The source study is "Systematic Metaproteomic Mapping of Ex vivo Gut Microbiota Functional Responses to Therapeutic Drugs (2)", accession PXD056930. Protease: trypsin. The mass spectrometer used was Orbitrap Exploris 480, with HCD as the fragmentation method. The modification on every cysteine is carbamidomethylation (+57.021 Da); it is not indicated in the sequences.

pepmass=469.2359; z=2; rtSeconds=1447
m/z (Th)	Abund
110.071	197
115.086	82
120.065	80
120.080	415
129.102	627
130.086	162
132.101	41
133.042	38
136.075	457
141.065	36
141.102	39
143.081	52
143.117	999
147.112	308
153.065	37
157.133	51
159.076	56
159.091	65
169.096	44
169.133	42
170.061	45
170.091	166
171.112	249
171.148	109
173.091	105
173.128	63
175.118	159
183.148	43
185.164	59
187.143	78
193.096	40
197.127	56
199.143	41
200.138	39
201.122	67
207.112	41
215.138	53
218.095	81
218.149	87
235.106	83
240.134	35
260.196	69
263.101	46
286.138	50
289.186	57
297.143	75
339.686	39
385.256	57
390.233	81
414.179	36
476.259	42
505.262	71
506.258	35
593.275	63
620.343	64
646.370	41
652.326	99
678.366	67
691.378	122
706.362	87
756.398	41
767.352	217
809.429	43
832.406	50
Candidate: GLDFDTAAK 99%
Modifications: none; Theoretical neutral mass: 936.4553 Da; Precursor error: +2.1 ppm; Intensity explained: 55%; Bond coverage: 7 of 8; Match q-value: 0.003; Cleavage: one end was not made by the enzyme; Residues whose order the peaks leave open: G1-L2
Peak assignments:
147.11 y1+
218.15 y2+
289.19 y3+
390.23 y4+
505.26 y5+
652.33 y6+
767.35 y7+
171.11 b2+
286.14 b3+
129.10 y1-H2O+
130.09 y1-NH3+
200.14 y2-H2O+
201.12 y2-NH3+
143.12 a2+
115.09 internal-AA-CO
143.08 internal-AA
173.09 internal-TA
235.11 internal-DF-CO
263.10 internal-DF
120.08 imm(F)